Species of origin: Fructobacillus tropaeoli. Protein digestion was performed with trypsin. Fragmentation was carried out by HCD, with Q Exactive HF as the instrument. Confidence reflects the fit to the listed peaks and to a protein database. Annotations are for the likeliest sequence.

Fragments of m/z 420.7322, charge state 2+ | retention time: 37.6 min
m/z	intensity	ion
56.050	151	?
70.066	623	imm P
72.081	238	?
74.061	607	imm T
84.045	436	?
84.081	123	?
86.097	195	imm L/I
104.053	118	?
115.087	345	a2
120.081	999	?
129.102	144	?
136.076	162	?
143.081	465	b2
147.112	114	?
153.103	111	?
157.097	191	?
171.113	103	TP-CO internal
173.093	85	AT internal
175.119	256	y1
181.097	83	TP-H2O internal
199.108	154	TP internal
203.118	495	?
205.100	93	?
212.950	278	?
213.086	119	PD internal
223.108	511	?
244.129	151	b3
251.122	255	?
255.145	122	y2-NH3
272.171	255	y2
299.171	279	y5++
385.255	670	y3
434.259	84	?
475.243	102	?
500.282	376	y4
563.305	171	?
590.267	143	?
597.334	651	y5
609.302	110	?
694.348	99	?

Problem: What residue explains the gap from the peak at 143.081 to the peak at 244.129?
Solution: Here the gap is 101.048, a match for threonine (T) with its residue mass of 101.048.

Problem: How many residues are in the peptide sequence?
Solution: Residues: 8.

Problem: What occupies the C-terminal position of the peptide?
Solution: Arginine, R.

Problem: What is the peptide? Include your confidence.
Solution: AATPDLPR (0.99)

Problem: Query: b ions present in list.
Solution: b2 and b3.

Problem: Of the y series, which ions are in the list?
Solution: y1, y2, y3, y4 and y5.

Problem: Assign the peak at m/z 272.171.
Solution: The ion y2 gives the peak at m/z 272.171; it corresponds to the last 2 residues (PR), charge 1+.

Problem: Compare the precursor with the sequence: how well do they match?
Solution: The calculated value is m/z 420.7323, and the resulting error is -0.3 ppm.